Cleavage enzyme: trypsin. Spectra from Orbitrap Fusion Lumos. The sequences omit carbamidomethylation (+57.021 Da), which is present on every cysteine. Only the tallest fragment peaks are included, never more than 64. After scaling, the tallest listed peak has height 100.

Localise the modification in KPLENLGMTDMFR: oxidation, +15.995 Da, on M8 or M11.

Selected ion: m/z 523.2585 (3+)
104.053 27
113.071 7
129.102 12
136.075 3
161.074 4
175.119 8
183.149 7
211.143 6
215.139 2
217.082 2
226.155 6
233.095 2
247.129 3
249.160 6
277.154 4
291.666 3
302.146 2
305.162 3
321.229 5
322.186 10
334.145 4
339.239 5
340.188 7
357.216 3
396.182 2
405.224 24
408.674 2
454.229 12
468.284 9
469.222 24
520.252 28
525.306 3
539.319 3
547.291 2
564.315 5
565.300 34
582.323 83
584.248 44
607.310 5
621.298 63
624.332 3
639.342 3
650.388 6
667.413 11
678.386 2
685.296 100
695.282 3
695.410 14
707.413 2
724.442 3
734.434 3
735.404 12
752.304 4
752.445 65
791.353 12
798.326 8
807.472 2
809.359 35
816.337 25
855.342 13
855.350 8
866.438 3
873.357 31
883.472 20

For y3 at 469.222, y4 at 584.248 and y5 at 685.296, M11 gives a match and placement on M8 gives none. Site assignment: M11 (KPLENLGMTDM[+15.9949]FR).

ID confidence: very high
Fragment ions:
685.296: y5
582.323: b5
621.298: y5-CH4SO
584.248: y4
809.359: y7-CH4SO
565.300: b5-NH3
873.357: y7
520.252: y4-CH4SO
104.053: Imm-M
816.337: y6
469.222: y3
405.224: y3-CH4SO
883.472: b8
695.410: b6
454.229: int. PLEN
735.404: b7-NH3
667.413: a6
322.186: y2
468.284: b4
855.350: y7-H2O
175.119: y1
798.326: y6-H2O
340.188: int. PLE
183.149: int. PL-CO
211.143: int. PL
226.155: b2
339.239: b3
564.315: b5-H2O
321.229: b3-H2O
334.145: y5-H2O++
624.332: int. PLENLG
866.438: b8-NH3
305.162: y2-NH3
291.666: b5++
233.095: int. MT
678.386: b6-NH3
408.674: y6++
217.082: int. TD